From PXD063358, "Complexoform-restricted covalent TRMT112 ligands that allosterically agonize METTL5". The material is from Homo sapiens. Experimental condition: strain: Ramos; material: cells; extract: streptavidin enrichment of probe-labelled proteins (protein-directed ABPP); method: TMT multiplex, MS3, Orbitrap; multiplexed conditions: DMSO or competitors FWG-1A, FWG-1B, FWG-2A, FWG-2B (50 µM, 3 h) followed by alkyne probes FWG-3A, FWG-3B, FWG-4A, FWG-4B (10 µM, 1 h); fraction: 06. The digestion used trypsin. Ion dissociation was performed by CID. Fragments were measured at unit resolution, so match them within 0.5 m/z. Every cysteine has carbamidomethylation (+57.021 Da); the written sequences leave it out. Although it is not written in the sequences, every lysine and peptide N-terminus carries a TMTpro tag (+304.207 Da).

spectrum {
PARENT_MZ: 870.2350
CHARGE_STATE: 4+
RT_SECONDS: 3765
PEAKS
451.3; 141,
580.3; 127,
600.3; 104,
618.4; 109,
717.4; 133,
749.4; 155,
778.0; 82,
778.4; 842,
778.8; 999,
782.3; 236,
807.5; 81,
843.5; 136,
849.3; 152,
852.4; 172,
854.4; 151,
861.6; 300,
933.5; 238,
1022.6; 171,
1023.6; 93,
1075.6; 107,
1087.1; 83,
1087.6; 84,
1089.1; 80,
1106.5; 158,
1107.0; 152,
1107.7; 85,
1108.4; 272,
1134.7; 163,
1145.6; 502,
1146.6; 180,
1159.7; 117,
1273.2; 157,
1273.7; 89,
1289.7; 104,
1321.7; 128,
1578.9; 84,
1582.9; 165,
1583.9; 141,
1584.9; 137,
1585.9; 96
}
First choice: SVEEIAPDPSEAKRPEPPSTSTLK
ID confidence: 90%
Elemental formula: C134[13C]21H256N32[15N]6O50
Theoretical neutral mass: 3476.9184 Da
Matched intensity: 46%
Order taken from the database: S1-E4, I5-A6, P7-D8, P9-S10, E11-P15, P17-L23
Assignments: y1 at 451.3; y14^3 at 717.4; b4 at 749.4; y16^3 at 778.8; b16^3 at 782.3; y18^3 at 849.3; b6 at 933.5; y14^2 at 1075.6; b15^2 at 1108.4; y8 at 1134.7; b8 at 1145.6; b8 iso1 at 1146.6; y18^2 at 1273.2